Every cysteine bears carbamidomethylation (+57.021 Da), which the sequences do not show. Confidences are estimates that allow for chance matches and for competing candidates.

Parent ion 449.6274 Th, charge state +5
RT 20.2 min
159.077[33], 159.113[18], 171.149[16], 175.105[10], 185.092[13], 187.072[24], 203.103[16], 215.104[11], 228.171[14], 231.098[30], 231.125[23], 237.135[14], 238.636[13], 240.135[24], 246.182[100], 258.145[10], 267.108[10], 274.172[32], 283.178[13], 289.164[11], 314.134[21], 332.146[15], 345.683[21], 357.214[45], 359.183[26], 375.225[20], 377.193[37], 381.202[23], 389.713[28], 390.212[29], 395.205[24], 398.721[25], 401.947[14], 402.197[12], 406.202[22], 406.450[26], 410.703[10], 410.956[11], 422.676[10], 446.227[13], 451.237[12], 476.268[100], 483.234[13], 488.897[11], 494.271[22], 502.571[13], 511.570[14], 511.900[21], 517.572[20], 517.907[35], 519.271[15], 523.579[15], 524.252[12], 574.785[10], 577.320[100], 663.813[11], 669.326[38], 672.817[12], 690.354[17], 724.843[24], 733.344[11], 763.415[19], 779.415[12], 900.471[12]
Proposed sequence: EKHVVDAQGNEHHSVTTEVK [near certain, 99%]
PTMs: none; Molecular formula: C94H150N30O34; Theoretical neutral mass: 2243.0931 Da; Error: +3.4 ppm; Matched intensity: 69%; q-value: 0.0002; Measured neutral mass: 2243.101 Da; Residues whose order the peaks leave open: E1-K2, V5-A7, G9-E11, V19-K20
Annotation: 246.18 -> y2 | 375.23 -> y3 | 476.27 -> y4 | 238.64 -> y4++ | 577.32 -> y5 | 289.16 -> y5++ | 763.42 -> y7 | 900.47 -> y8 | 519.27 -> y9++ | 669.33 -> y12++ | 733.34 -> y13++ | 258.15 -> b2 | 395.21 -> b3 | 494.27 -> b4 | 779.42 -> b7 | 390.21 -> b7++ | 672.82 -> b12++ | 523.58 -> b14+++ | 228.17 -> y2-H2O | 357.21 -> y3-H2O | 574.79 -> y10-H2O++ | 724.84 -> y13-NH3++ | 240.14 -> b2-H2O | 377.19 -> b3-H2O | 690.35 -> b6-H2O | 345.68 -> b6-H2O++ | 381.20 -> b7-H2O++ | 663.81 -> b12-H2O++ | 446.23 -> precursor-NH3^5 | 159.08 -> internal DA-CO | 185.09 -> internal TT-H2O | 187.07 -> internal DA | 203.10 -> internal TT | 215.10 -> internal VD | 231.10 -> internal TE | 237.14 -> internal HV | 267.11 -> internal EH | 314.13 -> internal TTE-H2O | 332.15 -> internal TTE

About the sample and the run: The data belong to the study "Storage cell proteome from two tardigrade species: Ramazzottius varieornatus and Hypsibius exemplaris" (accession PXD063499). The study covers Ramazzottius varieornatus and Hypsibius exemplaris. Experimental condition: material: storage cells; treatment: starved 48 h. For digestion, trypsin was used. Instrument: Orbitrap Exploris 480; fragmentation: HCD.